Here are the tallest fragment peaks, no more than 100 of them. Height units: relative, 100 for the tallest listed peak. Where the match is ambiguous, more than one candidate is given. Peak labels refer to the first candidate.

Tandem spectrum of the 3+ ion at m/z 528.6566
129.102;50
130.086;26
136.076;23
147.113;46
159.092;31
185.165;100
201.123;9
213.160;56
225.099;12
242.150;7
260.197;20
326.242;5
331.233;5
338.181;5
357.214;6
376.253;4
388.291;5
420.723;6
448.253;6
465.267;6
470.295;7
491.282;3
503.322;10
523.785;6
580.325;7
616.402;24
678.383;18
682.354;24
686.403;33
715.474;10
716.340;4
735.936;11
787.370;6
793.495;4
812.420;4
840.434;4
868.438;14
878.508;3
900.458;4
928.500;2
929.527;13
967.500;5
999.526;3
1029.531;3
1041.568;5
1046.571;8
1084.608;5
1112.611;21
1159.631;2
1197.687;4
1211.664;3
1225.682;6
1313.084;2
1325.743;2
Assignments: 147.113: y1 +K, 260.197: y2 +I, 331.233: y3 +A, 678.383: y6 +PSY, 1046.571: y9 +PRD, 523.785: y9^2, 1159.631: y10 +L, 580.325: y10^2, 686.403: y12^2 +LV, 735.936: y13^2 +V, 213.160: b2 +IV, 326.242: b3 +L, 129.102: y1-H2O, 130.086: y1-NH3, 1029.531: y9-NH3, 185.165: a2, 716.340: int(PRDPSY), 136.076: imm. Y
Candidate: IVLVLPRDPSYAIK
Reliability: confident
Other possibilities: none found
Modified residues: none
Molecular formula: C75H126N18O19
Precursor error: +2.1 ppm
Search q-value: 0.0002
Protein match: N-acetyltransferase ESCO2 (Esco2, Q8CIB9)
Taxon: Mus musculus
Measured neutral mass: 1582.948 Da
Order not fixed by the main ion series: P6-D8, P9-Y11

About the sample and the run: Species: Mus musculus. Nuclear extracts from 50 million cells, sonication and Benzonase digestion, overnight GFP-trap magnetic agarose immunoprecipitation, five washes. Recorded for this sample: material: nuclear extract; extract: GFP-trap immunoprecipitate. The peptides result from digestion with trypsin. Tandem mass spectra were obtained on Q Exactive HF-X by means of HCD fragmentation.